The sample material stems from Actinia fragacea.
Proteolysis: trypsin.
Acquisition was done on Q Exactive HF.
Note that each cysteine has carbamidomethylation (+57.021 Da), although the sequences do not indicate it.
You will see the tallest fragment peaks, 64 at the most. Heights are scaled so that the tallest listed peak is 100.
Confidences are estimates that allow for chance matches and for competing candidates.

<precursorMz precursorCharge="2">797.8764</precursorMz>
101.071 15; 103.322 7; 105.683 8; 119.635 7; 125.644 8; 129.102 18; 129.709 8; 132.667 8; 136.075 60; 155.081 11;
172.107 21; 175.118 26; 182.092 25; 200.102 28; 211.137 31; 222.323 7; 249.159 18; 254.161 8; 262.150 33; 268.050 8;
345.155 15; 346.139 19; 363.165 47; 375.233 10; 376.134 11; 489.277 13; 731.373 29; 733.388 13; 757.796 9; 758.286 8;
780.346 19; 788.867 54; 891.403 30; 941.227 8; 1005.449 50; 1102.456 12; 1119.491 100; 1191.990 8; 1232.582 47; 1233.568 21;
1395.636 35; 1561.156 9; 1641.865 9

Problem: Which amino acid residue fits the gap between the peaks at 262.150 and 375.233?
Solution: That is a gap of 113.083, so it matches leucine or isoleucine (L/I) (residue mass 113.084).

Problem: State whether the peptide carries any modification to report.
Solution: No modifications to list.

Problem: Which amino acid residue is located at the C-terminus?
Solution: The residue is arginine (R).

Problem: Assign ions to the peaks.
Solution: y1 (175.118); y2 (262.150); y3 (375.233); y4 (489.277); y6 (731.373); y7 (891.403); y8 (1005.449); y9 (1119.491); y10 (1232.582); y11 (1395.636); b2 (200.102); b3 (363.165); y9-17 (1102.456); b2-18 (182.092); b3-18 (345.155); b3-17 (346.139); a1 (101.071); a2 (172.107); precursor-18^2 (788.867); immonium Y (136.075)

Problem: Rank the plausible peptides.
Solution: QAYLNNCNQNLSR - 99%

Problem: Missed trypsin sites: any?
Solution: No missed cleavages.

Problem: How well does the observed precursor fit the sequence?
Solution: Calculated m/z 797.8732 implies an error of +4.0 ppm.